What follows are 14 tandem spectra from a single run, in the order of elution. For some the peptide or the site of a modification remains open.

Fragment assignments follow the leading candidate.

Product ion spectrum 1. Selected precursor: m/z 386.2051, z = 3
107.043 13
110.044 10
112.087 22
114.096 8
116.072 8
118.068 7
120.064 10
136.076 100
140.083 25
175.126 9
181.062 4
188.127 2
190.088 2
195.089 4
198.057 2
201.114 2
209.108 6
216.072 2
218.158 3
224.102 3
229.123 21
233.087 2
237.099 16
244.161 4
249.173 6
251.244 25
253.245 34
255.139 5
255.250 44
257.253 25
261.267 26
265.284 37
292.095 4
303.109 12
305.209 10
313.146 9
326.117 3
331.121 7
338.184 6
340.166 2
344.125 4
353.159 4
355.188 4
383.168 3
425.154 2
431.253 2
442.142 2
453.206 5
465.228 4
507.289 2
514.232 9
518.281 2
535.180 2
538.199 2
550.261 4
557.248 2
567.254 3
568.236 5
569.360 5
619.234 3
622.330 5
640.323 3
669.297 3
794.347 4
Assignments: -
ID: unidentified

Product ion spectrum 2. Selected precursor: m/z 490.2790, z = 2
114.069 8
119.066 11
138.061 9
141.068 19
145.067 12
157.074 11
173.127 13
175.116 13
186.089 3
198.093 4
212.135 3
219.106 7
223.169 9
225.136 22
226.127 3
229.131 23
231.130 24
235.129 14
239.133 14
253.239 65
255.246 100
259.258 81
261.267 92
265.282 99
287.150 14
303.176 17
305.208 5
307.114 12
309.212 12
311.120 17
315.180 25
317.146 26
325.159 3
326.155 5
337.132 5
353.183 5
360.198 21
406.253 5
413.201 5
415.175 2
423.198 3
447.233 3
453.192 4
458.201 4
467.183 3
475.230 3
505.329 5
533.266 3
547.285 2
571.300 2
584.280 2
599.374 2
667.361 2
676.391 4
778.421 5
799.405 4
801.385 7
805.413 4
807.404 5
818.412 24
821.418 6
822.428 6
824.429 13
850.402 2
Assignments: -
ID: unassigned

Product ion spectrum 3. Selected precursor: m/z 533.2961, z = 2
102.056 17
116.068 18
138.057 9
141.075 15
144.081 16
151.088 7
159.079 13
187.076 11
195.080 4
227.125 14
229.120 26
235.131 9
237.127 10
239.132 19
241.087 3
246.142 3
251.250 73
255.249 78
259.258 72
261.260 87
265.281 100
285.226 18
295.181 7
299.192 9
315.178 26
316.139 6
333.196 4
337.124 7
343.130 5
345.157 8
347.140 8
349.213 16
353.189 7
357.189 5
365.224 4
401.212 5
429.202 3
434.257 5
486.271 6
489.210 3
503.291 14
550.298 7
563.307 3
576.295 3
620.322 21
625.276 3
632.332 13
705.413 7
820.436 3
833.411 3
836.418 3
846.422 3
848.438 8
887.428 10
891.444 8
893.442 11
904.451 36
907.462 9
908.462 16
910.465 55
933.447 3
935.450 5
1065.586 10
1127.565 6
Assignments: -
ID: unknown

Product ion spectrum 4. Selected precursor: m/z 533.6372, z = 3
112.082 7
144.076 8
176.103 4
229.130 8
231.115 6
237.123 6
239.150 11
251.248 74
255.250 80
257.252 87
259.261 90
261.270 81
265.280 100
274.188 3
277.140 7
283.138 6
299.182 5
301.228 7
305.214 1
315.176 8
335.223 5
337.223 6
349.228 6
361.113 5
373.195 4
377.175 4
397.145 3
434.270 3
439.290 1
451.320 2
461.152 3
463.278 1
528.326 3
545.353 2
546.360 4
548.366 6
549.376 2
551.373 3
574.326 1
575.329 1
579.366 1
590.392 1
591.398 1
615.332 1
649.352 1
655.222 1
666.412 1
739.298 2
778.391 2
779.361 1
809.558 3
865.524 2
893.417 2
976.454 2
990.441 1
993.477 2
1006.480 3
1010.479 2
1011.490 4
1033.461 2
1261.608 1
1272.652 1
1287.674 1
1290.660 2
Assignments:
mz,ion
451.320,y1
649.352,b3
778.391,b4
893.417,b5
590.392,y2-NH3
305.214,cleaved tag
ID: [TMTpro]-QSEEDVRK[TMTpro]
Probability correct: 45%

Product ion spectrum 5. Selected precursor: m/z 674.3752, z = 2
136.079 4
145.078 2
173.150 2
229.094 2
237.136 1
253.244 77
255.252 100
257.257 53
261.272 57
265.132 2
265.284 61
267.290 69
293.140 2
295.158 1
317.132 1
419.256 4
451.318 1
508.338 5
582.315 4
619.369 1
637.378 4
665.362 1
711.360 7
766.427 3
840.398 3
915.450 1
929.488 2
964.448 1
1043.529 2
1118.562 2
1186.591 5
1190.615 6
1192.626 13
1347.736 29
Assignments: -
ID: none found

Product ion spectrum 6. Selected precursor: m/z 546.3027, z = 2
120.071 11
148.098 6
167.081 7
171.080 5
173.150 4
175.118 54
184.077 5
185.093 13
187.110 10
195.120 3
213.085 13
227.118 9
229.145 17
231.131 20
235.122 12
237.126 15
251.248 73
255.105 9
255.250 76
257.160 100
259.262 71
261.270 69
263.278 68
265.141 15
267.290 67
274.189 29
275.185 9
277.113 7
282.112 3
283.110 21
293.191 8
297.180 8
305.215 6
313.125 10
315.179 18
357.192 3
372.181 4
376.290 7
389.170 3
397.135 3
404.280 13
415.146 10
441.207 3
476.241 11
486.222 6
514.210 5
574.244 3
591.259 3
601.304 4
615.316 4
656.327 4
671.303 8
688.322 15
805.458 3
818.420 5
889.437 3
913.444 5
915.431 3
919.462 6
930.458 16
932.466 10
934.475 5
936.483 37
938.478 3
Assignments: -
ID: no confident match

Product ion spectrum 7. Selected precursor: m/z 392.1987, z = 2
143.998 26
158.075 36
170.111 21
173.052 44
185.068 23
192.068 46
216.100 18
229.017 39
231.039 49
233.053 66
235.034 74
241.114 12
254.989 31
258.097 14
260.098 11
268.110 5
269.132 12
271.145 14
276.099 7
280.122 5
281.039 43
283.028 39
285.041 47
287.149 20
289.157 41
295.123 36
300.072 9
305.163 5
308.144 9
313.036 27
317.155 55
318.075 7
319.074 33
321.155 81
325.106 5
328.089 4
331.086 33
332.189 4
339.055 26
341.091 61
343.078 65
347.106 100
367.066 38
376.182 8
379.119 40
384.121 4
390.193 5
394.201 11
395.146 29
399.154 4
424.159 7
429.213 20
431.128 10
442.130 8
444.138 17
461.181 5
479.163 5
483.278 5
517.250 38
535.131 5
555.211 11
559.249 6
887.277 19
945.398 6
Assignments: -
ID: unknown

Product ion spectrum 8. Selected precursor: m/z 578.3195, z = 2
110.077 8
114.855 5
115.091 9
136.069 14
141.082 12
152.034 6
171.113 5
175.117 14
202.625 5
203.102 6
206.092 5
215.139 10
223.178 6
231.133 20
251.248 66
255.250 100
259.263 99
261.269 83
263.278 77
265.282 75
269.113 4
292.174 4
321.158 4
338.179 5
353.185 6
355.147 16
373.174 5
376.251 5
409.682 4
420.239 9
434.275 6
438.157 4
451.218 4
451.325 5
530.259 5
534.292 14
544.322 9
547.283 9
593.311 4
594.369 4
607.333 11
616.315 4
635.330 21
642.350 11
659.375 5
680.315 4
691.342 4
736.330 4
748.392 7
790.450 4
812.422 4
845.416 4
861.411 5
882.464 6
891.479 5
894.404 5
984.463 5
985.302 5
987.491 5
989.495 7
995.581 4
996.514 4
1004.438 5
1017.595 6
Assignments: -
ID: none found

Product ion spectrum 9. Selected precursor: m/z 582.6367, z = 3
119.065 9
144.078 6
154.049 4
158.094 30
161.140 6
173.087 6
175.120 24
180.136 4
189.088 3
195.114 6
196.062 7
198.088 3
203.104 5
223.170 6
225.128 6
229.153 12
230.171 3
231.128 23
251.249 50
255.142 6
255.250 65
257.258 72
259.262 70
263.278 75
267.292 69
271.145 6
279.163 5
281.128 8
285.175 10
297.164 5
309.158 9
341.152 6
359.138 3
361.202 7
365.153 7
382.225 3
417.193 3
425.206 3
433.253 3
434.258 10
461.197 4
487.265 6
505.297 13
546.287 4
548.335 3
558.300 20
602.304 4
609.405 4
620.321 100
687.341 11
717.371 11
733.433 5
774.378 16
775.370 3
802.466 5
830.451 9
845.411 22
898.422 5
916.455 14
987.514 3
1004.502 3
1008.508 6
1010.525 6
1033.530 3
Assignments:
mz,ion
175.120,y1
487.265,y4
558.300,y5
687.341,y6
774.378,y7
845.411,y8
916.455,y9
434.258,b1
505.297,b2
620.321,b3
717.371,b4
830.451,b5
158.094,y1-NH3
255.142,y2-NH3
271.145,y5-NH3 2+
898.422,y9-H2O
602.304,b3-H2O
802.466,a5
ID: [TMTpro]-EADPLAASEASQPR
Probability correct: 90%

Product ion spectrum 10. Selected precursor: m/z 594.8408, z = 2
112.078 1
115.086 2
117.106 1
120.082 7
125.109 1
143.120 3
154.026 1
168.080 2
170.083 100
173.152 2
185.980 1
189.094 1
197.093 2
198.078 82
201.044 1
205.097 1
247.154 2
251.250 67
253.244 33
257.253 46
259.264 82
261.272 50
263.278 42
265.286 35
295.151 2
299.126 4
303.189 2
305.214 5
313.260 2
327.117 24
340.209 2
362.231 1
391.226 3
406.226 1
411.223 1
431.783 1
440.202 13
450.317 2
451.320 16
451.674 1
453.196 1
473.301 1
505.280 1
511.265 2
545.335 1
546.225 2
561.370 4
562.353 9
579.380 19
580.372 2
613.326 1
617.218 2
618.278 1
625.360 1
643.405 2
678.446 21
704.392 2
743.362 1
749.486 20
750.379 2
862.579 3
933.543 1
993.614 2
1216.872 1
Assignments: -
ID: no confident match

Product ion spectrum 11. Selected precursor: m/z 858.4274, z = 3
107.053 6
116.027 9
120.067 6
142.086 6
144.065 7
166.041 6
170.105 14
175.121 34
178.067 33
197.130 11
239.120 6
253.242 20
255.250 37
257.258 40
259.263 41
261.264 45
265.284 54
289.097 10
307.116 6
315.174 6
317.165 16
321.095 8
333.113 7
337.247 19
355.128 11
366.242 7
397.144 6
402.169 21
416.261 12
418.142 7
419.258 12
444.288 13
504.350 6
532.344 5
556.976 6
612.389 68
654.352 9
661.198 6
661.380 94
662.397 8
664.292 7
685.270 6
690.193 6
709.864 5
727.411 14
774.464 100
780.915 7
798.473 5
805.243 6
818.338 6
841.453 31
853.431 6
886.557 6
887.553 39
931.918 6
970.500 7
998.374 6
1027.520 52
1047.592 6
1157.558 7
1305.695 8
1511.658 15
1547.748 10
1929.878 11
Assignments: -
ID: no confident match
Some peaks fit a peptide that may have been co-isolated: [TMTpro]-NIELIC[Carbamidomethyl]QENEGENDPVLQR (3+), giving y1 175.121, y3 416.261, b2 532.344, b3 661.380, y6 727.411, b4 774.464, y7 841.453, b5 887.553, y8 970.500, y9 1027.520

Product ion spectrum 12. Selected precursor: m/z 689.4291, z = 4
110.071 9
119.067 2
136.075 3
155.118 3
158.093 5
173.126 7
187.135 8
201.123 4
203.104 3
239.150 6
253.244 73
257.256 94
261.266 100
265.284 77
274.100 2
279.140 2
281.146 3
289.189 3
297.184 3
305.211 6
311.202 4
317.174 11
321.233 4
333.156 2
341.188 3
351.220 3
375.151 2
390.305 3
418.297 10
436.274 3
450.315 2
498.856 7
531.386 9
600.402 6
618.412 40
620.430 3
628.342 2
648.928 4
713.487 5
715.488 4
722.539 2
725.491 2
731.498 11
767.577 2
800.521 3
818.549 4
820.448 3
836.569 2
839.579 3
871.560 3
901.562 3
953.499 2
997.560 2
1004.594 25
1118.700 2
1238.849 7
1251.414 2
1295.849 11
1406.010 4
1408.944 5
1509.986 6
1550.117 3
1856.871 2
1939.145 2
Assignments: -
ID: no reliable match
Some peaks fit a peptide that may have been co-isolated: [TMTpro]-ILSISADIETIGEILK[TMTpro]K[TMTpro] (4+), giving b2 531.386, b3 618.412, b4 731.498, b7 1004.594, y6 1295.849, y7 1408.944, y8 1509.986

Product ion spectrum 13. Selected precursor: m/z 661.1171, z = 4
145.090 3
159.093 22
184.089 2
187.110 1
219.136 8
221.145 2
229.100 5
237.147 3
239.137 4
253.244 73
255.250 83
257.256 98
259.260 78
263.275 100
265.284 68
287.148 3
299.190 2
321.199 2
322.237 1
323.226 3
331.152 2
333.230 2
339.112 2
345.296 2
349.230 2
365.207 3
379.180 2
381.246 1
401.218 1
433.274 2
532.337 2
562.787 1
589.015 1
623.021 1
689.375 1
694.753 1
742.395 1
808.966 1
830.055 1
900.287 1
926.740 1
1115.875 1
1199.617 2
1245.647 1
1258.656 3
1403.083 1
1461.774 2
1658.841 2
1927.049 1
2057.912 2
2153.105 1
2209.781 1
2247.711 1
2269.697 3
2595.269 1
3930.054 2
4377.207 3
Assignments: -
ID: no confident match

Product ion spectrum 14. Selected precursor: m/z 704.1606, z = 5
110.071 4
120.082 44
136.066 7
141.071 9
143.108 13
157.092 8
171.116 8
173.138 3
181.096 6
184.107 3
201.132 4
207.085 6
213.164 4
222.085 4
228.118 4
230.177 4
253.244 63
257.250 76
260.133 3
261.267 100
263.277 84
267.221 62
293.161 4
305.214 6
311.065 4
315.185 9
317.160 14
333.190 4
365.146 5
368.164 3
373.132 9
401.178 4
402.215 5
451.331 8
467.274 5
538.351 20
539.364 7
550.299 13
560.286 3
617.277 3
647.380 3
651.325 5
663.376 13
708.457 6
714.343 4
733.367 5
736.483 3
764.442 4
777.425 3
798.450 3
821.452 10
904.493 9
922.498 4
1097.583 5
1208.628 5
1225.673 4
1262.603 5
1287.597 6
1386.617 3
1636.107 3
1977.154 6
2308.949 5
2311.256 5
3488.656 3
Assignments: -
ID: unassigned

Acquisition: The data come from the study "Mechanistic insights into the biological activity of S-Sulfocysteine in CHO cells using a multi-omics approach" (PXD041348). Species sampled: Cricetulus griseus. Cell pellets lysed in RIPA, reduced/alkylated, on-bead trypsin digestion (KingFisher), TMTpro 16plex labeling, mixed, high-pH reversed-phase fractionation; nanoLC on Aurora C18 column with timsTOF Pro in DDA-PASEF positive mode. Conditions of this sample: run type: fraction series; strain: CHO-K1 GS; material: cells; extract: tryptic peptides, high pH reversed-phase fraction; fraction: fraction 1. Proteolytic enzyme: trypsin. Measured on timsTOF Pro.